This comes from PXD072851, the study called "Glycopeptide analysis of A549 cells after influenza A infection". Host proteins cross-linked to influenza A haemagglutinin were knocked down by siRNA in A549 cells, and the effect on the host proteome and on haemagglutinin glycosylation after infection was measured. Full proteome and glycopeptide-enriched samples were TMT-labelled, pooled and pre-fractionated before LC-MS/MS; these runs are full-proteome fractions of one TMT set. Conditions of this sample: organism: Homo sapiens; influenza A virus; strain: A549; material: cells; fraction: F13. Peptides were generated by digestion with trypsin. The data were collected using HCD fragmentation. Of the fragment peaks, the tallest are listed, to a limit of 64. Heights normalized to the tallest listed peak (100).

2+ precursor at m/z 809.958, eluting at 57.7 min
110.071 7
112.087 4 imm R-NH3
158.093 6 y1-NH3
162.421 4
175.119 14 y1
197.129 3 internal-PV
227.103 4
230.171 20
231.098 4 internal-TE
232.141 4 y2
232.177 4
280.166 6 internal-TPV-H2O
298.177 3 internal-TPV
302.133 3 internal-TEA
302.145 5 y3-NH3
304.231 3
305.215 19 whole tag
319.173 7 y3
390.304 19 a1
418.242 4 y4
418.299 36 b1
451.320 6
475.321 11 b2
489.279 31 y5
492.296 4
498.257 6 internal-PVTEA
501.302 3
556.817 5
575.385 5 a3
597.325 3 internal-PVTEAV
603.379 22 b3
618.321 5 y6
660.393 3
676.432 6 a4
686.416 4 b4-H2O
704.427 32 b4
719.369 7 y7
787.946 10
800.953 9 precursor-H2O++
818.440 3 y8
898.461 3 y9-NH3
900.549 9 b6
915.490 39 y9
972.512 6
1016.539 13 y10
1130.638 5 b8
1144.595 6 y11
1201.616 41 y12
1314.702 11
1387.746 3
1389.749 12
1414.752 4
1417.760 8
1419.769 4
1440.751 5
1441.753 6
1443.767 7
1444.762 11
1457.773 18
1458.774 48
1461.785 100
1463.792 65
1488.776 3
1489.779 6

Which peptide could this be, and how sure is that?
[+304.2071]-LGQTPVTEAVSGR
Match confidence: 0.99
Competing matches: nothing close